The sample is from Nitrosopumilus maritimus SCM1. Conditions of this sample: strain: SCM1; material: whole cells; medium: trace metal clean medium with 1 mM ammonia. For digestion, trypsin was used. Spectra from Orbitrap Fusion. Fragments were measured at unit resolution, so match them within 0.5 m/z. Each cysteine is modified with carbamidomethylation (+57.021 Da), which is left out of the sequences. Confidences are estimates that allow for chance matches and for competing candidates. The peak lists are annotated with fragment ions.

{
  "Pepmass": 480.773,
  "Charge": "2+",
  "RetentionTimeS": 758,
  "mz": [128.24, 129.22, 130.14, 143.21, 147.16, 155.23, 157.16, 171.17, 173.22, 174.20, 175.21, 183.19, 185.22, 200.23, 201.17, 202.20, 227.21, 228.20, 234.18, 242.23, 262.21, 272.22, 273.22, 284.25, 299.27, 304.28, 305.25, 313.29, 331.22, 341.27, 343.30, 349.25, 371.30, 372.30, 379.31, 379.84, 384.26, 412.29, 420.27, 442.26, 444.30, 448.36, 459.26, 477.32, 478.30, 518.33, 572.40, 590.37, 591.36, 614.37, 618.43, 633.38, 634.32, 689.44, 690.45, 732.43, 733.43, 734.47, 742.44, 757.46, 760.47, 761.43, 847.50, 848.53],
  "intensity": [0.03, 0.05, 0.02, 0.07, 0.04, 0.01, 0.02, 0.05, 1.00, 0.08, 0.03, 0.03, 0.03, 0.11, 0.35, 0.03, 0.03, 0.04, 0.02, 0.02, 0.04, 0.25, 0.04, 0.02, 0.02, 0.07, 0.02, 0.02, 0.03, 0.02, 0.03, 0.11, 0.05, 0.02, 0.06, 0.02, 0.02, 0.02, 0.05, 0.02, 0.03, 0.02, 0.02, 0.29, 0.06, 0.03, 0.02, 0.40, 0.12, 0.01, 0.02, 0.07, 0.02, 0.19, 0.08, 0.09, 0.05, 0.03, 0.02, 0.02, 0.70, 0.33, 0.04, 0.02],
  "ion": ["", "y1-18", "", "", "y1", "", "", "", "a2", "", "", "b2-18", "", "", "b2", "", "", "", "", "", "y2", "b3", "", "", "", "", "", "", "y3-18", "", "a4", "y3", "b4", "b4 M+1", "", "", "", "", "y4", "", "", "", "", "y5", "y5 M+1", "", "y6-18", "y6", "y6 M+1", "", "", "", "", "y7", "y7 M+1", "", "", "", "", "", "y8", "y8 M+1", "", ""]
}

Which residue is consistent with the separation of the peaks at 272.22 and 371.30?
The difference is 99.08, which corresponds to valine (V), residue mass 99.07.

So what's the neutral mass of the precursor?
959.531 Da = 2 × (m/z − 1.00728).

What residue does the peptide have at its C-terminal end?
Lysine, symbol K.

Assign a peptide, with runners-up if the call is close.
- SIAVIGASDK (secure, 99%)

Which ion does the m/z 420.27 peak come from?
The peak at m/z 420.27 is the ion y4, which here means the last 4 residues (ASDK), charge 1+.